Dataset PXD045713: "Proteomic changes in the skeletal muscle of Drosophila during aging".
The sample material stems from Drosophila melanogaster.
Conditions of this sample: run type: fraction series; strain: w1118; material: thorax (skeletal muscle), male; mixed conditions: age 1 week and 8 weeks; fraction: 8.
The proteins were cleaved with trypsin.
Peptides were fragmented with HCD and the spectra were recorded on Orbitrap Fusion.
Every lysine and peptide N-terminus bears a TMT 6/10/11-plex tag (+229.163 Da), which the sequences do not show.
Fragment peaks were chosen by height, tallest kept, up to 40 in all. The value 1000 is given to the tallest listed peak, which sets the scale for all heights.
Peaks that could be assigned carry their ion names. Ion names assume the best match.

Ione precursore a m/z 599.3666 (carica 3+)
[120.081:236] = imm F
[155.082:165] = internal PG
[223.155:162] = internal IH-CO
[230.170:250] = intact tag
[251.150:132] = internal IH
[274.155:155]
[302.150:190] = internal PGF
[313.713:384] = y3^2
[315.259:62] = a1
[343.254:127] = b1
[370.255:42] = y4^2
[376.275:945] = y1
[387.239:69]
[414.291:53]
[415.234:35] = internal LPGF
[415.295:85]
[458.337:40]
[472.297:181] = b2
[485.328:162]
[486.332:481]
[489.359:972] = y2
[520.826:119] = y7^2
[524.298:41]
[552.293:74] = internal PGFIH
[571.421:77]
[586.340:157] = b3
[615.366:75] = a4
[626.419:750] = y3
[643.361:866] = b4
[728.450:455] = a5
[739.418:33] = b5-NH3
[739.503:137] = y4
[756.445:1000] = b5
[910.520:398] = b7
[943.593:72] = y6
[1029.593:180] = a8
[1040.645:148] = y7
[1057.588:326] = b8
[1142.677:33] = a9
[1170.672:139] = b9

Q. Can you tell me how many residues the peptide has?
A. Length: 12 residues.

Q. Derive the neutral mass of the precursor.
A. (m/z − 1.00728) × 3 = 1795.078 Da.

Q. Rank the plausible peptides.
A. LENGLPGFIHIK
ID confidence: confident

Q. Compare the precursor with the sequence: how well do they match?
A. m/z calculated: 599.3660. Resulting error: +1.0 ppm.

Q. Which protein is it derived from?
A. Transcription elongation factor SPT6 (Spt6, Q9W420), residues 1236 to 1247 (not unique: other genes encoding it, 1).

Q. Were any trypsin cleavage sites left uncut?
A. None.